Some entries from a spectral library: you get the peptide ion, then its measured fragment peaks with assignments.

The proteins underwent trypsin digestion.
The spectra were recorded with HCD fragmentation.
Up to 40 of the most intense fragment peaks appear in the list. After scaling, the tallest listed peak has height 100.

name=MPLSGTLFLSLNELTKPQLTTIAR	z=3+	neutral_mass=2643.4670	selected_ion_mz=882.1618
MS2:
120.081 (5) immonium F
129.103 (21)
175.120 (7) y1+
181.098 (5)
183.150 (20) int(PL-CO)
201.106 (15) a2+
211.145 (11) int(PL)
229.102 (12) b2+
230.151 (8) int(TK)
244.094 (5) int(NE)
298.178 (9) int(PLS)
324.174 (5) b3-H2O+
342.186 (27) b3+
429.216 (5) b4+
438.236 (5)
450.270 (4) y8++
514.317 (5) y9++
561.337 (5) y5+
674.424 (4) y6+
742.928 (5) y13++
799.474 (5) y14++
838.487 (4) y23+++
842.987 (11) y15++
899.534 (100) y8+
900.024 (11)
973.062 (12) y17++
1027.631 (14) y9+
1029.601 (11) y18++
1030.591 (7)
1080.136 (4) y19++
1108.649 (7) y20++
1128.679 (22) y10+
1143.648 (7) y21-NH3++
1152.161 (19) y21++
1208.706 (6) y22++
1241.766 (10) y11+
1370.804 (7) y12+
1484.845 (11) y13+
1597.940 (5) y14+
1684.969 (10) y15+
Confidence: confident

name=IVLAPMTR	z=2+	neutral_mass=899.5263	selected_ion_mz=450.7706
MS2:
120.081 (12)
127.087 (7)
129.103 (11)
130.087 (3)
141.103 (5)
147.113 (8)
155.119 (6)
157.134 (16) int(LA-CO)
159.093 (6)
175.119 (17) y1+
183.114 (5)
185.130 (8) int(LA)
185.166 (90) a2+
186.125 (5)
187.088 (4)
187.145 (7)
200.140 (37)
201.125 (3)
213.161 (45) b2+
215.139 (4)
228.134 (8)
244.167 (20)
252.635 (18) y4++
259.141 (4) y2-NH3+
276.170 (4) y2+
326.245 (7) b3+
345.214 (4)
487.236 (15) y4-NH3+
504.261 (40) y4+
559.349 (5)
575.298 (33) y5+
615.359 (11)
671.355 (3) y6-NH3+
672.434 (11)
688.383 (100) y6+
718.400 (5)
787.454 (14) y7+
788.445 (5)
801.441 (4)
828.372 (4)
Confidence: confident

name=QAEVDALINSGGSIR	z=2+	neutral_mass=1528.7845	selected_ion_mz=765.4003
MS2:
110.072 (25)
120.081 (34)
129.103 (57)
136.076 (100)
143.119 (32)
147.113 (26)
155.082 (28)
159.092 (27)
171.113 (32)
172.108 (23) a2+
173.129 (62) int(SI-CO)
175.120 (60) y1+
182.093 (25) b2-H2O+
198.088 (25)
199.181 (26)
200.104 (37) b2+
200.140 (33)
201.125 (23) int(SI)
216.099 (40)
217.138 (47)
233.129 (27)
300.157 (26) int(AEV)
312.119 (24) b3-NH3+
329.145 (32) b3+
526.217 (26) b5-NH3+
576.311 (36) y6+
676.318 (30)
690.356 (70) y7+
691.348 (33)
756.398 (28) precursor-H2O++
767.370 (50)
803.440 (79) y8+
882.428 (23)
916.526 (50) y9+
987.564 (55) y10+
1102.590 (87) y11+
1201.660 (35) y12+
1218.622 (26)
1283.628 (25)
1330.698 (33) y13+
Confidence: confident